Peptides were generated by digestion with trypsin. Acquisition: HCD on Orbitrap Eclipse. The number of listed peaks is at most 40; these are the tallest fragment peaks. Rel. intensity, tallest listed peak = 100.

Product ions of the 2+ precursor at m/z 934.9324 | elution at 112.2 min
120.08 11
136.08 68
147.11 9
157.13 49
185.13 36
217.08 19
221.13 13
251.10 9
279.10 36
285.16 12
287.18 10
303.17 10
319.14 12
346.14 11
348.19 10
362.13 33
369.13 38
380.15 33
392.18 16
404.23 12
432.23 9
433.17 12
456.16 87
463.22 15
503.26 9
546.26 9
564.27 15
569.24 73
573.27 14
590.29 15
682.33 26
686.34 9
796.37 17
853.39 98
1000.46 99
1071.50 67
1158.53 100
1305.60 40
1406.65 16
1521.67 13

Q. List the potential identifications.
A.
- ALYDTFSAFGNILSC[+119.0041]K, good

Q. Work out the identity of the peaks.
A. 120.08: imm F, 136.08: imm Y, 147.11: y1, 157.13: a2, 185.13: b2, 217.08: DT internal, 251.10: YD-CO internal, 279.10: YD internal, 285.16: GNI internal, 319.14: FGN internal, 348.19: b3, 362.13: YDT-H2O internal, 369.13: y2, 380.15: YDT internal, 392.18: LYD internal, 432.23: FGNI internal, 456.16: y3, 463.22: b4, 546.26: b5-H2O, 564.27: b5, 569.24: y4, 682.33: y5, 796.37: y6, 853.39: y7, 1000.46: y8, 1071.50: y9, 1158.53: y10, 1305.60: y11, 1406.65: y12, 1521.67: y13

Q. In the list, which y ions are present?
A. y1, y2, y3, y4, y5, y6, y7, y8, y9, y10, y11, y12 and y13.

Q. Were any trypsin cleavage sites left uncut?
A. Missed sites: 0.

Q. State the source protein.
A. Polyadenylate-binding protein 1 (PABPC1, P11940), residues 114 to 129 (not unique: other genes encoding it, 1).

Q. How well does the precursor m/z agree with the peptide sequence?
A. Theoretical m/z = 934.9315, thus error = +1.0 ppm.